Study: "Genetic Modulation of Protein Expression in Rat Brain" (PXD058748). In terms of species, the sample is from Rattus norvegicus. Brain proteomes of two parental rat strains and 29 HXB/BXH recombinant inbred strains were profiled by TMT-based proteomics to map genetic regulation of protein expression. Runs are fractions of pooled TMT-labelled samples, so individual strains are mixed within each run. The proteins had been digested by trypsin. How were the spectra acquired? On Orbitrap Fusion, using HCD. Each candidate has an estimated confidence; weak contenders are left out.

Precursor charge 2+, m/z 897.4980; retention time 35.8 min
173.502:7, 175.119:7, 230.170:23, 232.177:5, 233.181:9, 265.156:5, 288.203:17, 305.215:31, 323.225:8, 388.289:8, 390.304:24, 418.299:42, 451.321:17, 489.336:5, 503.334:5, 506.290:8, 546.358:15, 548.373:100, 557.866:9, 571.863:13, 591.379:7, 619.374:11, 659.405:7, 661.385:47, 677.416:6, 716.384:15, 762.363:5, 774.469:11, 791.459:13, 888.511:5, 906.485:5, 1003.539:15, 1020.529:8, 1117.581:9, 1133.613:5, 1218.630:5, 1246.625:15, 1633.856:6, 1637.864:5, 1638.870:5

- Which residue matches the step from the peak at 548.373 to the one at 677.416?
  The residue matching the gap of 129.043 is glutamate (E), residue mass 129.043.

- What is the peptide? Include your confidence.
  [TMTpro]-IQDINDNEPK[TMTpro]
Confidence in the match: very high

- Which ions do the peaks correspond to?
  tag ion (305.215), a1 (390.304), b1 (418.299), y1 (451.321), b2 (546.358), y2 (548.373), y3-H2O (659.405), b3 (661.385), y3 (677.416), b4 (774.469), y4 (791.459), b5 (888.511), y5 (906.485), b6 (1003.539), y6 (1020.529), b7 (1117.581), y7 (1133.613), a8 (1218.630), b8 (1246.625)